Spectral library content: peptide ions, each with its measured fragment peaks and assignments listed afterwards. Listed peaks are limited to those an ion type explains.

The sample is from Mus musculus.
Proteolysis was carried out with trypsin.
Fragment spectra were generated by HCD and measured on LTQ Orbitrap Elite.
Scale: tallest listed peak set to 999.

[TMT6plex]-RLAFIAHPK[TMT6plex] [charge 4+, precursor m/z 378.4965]
(110.071 999) = immonium H,
(120.081 79) = immonium F,
(230.171 136) = intact tag,
(237.168 100) = y2^2,
(285.700 54) = b3^2,
(359.234 167) = b4^2,
(376.276 403) = y1,
(415.779 120) = b5^2,
(451.296 83) = b6^2,
(473.329 309) = y2,
(482.330 23) = b2-NH3,
(553.366 45) = b3-NH3,
(570.393 21) = b3,
(689.469 45) = a4,
(700.434 37) = b4-NH3,
(717.461 113) = b4,
(802.552 65) = a5,
(813.518 17) = b5-NH3,
(830.550 59) = b5,
(873.589 55) = a6,
(901.587 34) = b6
Assignment confidence: 99%

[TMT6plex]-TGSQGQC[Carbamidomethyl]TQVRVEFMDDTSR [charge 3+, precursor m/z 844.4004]
(101.071 215) = immonium Q,
(112.087 162) = immonium R-NH3,
(120.081 93) = immonium F,
(133.043 192) = immonium C(cam),
(158.093 220) = y1-NH3,
(175.119 618) = y1,
(186.088 115) = internal-QG,
(230.114 78) = internal-TQ,
(230.171 600) = intact tag,
(245.125 241) = y2-NH3,
(262.151 141) = y2,
(303.224 127) = a1,
(331.218 180) = b1,
(363.199 999) = y3,
(388.241 95) = b2,
(475.273 239) = b3,
(478.227 565) = y4,
(575.336 91) = a4,
(593.256 78) = y5,
(603.331 234) = b4,
(660.353 226) = b5,
(724.293 92) = y6,
(760.418 103) = a6,
(788.412 240) = b6,
(830.917 73) = b13^2,
(871.364 187) = y7,
(1000.408 166) = y8,
(1027.494 77) = b16^2,
(1049.499 88) = b8,
(1085.006 122) = b17^2,
(1099.475 167) = y9,
(1238.552 106) = y10-NH3
Assignment confidence: 99%